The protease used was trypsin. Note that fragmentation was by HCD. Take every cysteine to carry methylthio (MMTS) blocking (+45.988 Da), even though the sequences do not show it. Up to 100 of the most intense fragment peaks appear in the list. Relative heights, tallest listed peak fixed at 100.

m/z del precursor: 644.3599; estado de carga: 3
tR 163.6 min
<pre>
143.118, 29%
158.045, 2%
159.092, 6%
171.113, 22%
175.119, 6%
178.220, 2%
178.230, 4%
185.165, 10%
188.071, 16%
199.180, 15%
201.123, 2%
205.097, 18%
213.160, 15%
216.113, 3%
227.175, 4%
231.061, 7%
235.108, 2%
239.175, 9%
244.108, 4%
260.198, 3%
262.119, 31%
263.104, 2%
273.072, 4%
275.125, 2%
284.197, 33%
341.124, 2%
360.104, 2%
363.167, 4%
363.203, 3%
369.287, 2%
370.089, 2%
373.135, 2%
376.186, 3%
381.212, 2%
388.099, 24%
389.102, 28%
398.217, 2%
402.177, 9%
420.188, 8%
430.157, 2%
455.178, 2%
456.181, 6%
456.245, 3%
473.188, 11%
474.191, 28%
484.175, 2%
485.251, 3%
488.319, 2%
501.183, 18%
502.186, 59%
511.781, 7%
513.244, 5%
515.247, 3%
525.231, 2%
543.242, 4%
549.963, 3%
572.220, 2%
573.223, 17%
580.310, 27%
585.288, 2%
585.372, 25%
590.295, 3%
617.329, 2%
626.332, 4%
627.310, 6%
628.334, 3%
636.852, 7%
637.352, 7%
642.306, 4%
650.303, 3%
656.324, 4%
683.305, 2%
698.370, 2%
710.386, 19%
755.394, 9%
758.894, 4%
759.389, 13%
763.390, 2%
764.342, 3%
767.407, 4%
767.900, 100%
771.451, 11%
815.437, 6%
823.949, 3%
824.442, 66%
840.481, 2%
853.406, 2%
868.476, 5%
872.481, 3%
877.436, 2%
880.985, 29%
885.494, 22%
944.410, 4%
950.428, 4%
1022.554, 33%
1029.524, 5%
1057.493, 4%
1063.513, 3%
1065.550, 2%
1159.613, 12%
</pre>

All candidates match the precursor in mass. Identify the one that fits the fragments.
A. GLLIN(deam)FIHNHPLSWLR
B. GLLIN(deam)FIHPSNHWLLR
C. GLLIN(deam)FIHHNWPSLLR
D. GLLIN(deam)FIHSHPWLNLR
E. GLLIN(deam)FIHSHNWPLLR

It's C: GLLIN(deam)FIHHNWPSLLR. Counting the matched b and y ions gives 13 for A, 12 for B, 16 for C, 12 for D and 12 for E.

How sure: 0.99
Identified fragments: 143.12 a(2), 159.09 immonium W, 171.11 b(2), 175.12 y(1), 199.18 LL-CO internal, 201.12 SL internal, 227.18 LL internal, 235.11 N(deam)F-CO internal, 263.10 N(deam)F internal, 275.13 HH internal, 284.20 b(3), 376.19 IN(deam)F internal, 398.22 FIH internal, 488.32 y(4), 511.78 y(8)^2, 513.24 N(deam)FIH internal, 549.96 y(13)^3, 580.31 y(9)^2, 585.37 y(5), 628.33 y(10)-NH3^2, 636.85 y(10)^2, 637.35 y(10)^2 13C, 710.39 y(11)^2, 758.89 y(12)-H2O^2, 759.39 y(12)-NH3^2, 767.90 y(12)^2, 771.45 y(6), 815.44 y(13)-H2O^2, 824.44 y(13)^2, 868.48 y(7)-NH3, 880.99 y(14)^2, 885.49 y(7), 1022.55 y(8), 1159.61 y(9)